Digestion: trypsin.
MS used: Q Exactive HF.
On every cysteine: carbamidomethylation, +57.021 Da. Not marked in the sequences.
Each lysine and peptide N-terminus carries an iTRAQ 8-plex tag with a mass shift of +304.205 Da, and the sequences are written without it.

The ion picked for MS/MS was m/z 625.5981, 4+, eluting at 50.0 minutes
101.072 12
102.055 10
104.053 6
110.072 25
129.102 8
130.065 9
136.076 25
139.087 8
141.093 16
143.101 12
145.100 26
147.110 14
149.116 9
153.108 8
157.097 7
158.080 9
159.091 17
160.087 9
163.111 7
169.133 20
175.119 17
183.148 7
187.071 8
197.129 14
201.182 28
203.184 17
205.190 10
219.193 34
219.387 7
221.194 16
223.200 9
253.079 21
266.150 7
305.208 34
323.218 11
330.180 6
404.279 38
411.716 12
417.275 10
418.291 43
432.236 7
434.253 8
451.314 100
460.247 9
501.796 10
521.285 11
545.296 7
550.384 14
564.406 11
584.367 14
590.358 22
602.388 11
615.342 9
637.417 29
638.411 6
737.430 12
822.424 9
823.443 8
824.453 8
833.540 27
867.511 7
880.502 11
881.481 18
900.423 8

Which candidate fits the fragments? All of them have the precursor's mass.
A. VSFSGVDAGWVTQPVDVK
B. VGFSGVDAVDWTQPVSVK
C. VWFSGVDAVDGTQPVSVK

(C)
Matches among the b and y ions: 3 for A, 6 for B and 10 for C.

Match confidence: confident
Interpreted peaks:
- y1, 451.31
- y2, 550.38
- y3, 637.42
- y5, 833.54
- y5(2+), 417.28
- b1, 404.28
- b2, 590.36
- b3, 737.43
- b4, 824.45
- b5, 881.48
- imm. Q, 101.07
- imm. W, 159.09